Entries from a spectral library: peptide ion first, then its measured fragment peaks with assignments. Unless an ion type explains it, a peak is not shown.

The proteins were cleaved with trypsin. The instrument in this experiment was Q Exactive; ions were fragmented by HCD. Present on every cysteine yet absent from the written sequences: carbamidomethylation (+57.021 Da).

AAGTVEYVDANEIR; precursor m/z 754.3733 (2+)
115.087	305	a2
131.082	227	GT-CO internal
136.076	483	imm Y
143.081	552	b2
159.076	220	GT internal
173.128	240	TV-CO internal
175.119	512	y1
200.103	260	b3
201.123	298	TV internal
229.118	236	VE internal
240.134	296	GTV-H2O internal
258.145	128	GTV internal
283.140	819	b4-H2O
288.203	453	y2
301.150	406	b4
382.208	368	b5-H2O
511.251	141	b6-H2O
602.325	824	y5
717.352	640	y6
816.420	719	y7
979.484	955	y8
1090.517	162	y9-H2O
1108.526	999	y9
1207.595	376	y10
Confidence: near certain

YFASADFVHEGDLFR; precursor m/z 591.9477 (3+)
136.076	999	imm Y
159.076	97	AS internal
175.119	186	y1
235.108	64	DF-CO internal
263.103	65	DF internal
274.103	121	SAD internal
283.144	666	a2
311.139	127	b2
322.187	57	y2
334.139	55	ADF internal
345.140	88	ASAD internal
435.271	230	y3
437.214	216	y7^2
560.279	50	y9^2
607.320	183	y5
653.315	52	y11^2
696.831	59	y12^2
697.332	66	y12^2 isotope
732.348	115	y13^2
736.362	199	y6
873.421	404	y7
972.490	107	y8
1119.555	52	y9
Confidence: near certain